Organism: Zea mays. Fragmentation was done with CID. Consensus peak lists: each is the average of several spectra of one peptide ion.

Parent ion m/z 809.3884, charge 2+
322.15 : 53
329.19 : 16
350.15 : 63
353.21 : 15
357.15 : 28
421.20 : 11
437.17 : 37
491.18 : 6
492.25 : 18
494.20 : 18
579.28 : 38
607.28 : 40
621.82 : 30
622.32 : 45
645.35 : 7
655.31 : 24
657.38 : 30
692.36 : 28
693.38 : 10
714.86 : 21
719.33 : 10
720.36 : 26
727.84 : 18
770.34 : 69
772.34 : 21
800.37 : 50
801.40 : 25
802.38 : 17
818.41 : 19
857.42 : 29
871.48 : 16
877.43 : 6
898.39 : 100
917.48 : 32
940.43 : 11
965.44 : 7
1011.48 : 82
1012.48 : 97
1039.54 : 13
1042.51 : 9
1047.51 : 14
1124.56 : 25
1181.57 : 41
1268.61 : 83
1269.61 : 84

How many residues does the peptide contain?
It contains 13 residues.

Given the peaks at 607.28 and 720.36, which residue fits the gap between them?
The peaks are 113.08 apart, matching leucine or isoleucine (L/I) with residue mass 113.08.

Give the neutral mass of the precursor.
1616.762 Da, the result of (m/z minus 1.00728) times 2.

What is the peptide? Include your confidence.
1) YWSGLLQDYYGPR, confident

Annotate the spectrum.
y7 at 898.39, y8 13C at 1012.48, y11 13C at 1269.61, y11 at 1268.61, y8 at 1011.48, y6 at 770.34, b2 at 350.15, a2 at 322.15, precursor-H2O++ at 800.37, y10 at 1181.57, b5 at 607.28, a5 at 579.28, b3 at 437.17, a6 at 692.36, b6 at 720.36, y9 at 1124.56, y5 at 655.31, y4 at 492.25, y12++ at 727.84, b4 at 494.20, y3 at 329.19, y12-NH3++ at 719.33

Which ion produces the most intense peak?
The m/z 898.39 peak is y7, meaning the last 7 residues (QDYYGPR), charge 1+.